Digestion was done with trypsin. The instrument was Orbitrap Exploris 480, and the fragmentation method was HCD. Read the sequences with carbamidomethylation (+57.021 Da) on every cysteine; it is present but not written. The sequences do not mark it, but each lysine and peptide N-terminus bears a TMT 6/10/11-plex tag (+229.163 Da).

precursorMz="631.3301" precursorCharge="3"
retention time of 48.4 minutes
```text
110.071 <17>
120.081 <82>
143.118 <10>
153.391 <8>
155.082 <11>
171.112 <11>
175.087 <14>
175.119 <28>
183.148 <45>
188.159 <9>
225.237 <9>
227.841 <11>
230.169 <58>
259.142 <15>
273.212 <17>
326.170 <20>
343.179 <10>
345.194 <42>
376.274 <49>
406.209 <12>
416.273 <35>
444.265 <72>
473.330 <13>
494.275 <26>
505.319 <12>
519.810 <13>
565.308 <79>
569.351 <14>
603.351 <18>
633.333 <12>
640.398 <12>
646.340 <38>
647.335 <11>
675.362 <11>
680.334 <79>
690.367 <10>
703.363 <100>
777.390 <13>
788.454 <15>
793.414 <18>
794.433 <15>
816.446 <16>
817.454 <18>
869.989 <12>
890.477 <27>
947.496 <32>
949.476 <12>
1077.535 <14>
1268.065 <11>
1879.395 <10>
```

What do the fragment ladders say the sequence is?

The precursor at m/z 631.3301, charge 3+, has a neutral mass of 1890.968 Da.

From a start of water plus a proton (19.018), the y ions read from the C-terminal end:
y1 175.119: +156.101 = R
y? 494.275: +319.156 = a gap that fits R + Y (order open)
y? 565.308: +71.033 = A
y? 680.334: +115.026 = D
y? 793.414: +113.080 = L/I
y? 890.477: +97.063 = P
y? 947.496: +57.019 = G
Delta (MH+ - last y): 944.48 = an unassigned stretch

b-ion series, N-terminus onward, starting at 1.007 (a proton):
b1 345.194: +344.187 = D with the terminal +229.16
b2 444.265: +99.071 = V
b? 646.340: +202.075 = a gap that fits A + M, or D + S (order open)
b? 703.363: +57.023 = G
b? 816.446: +113.083 = L/I

Joining the ladders at b 816.446 and y 947.496: 129.04 = E

Sequence with mass gaps: DV<gap 202.075>GLEGPLDA<gap 319.156>R. I and L are not distinguished.

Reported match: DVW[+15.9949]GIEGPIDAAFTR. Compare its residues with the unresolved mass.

202.075: W[+15.9949], 202.074 by calculation
319.156: AFT, 319.153 by calculation
Peptide mass: 1890.968 Da (calculated).

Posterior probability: 90%
Peaks accounted for: F immonium = 120.081; int GI-CO = 143.118; int GP = 155.082; int GI = 171.112; y(1) = 175.119; tag ion = 230.169; y(2)-NH3 = 259.142; int PID = 326.170; b(1) = 345.194; y(3)-NH3 = 406.209; a(2) = 416.273; b(2) = 444.265; y(4) = 494.275; y(5) = 565.308; b(3) = 646.340; a(4) = 675.362; y(6) = 680.334; b(4) = 703.363; a(5) = 788.454; y(7) = 793.414; b(5) = 816.446; y(8) = 890.477; y(9) = 947.496